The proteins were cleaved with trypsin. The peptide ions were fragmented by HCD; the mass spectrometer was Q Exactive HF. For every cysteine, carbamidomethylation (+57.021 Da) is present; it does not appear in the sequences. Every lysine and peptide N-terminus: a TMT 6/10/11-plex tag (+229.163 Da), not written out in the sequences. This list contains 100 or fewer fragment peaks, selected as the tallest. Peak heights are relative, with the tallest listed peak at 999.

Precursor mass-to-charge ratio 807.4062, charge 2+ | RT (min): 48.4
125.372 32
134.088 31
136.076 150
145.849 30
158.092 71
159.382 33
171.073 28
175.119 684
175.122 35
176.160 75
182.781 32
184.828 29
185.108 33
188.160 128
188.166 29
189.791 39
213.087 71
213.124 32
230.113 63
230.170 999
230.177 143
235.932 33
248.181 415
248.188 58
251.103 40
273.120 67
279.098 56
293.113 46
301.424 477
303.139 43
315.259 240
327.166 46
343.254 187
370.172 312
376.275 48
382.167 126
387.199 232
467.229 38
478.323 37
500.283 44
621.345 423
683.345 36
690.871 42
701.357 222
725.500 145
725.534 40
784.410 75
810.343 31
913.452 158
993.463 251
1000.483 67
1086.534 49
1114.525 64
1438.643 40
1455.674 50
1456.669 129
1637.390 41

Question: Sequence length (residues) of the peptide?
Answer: 11 residues in total.

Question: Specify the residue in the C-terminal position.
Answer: Arginine (R)

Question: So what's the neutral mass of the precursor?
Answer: 1612.798 Da, which is the difference m/z − 1.00728 multiplied by 2.

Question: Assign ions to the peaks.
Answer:
y1 +R	175.12
y3 +PD	387.20
y4 +I	500.28
y6 +SN	701.36
y8 +YE	993.46
b1 +L	343.25
b3 +YD	621.35
b4 +Y	784.41
b5 +E	913.45
b6 +S	1000.48
b7 +N	1114.53
y1-NH3	158.09
y2-NH3	273.12
y3-NH3	370.17
y6-H2O	683.35
a1	315.26
a2	478.32
a7	1086.53
internal-PD	213.09
internal-YD-CO	251.10
internal-YD	279.10
internal-YE	293.11
imm Y	136.08
cleaved tag	230.17

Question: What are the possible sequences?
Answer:
1) LYDYESNIPDR [firm, 99%]

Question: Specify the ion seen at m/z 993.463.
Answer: Assignment for m/z 993.463: y8, i.e. the last 8 residues (YESNIPDR), charge 1+.

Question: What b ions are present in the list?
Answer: b1, b3, b4, b5, b6 and b7.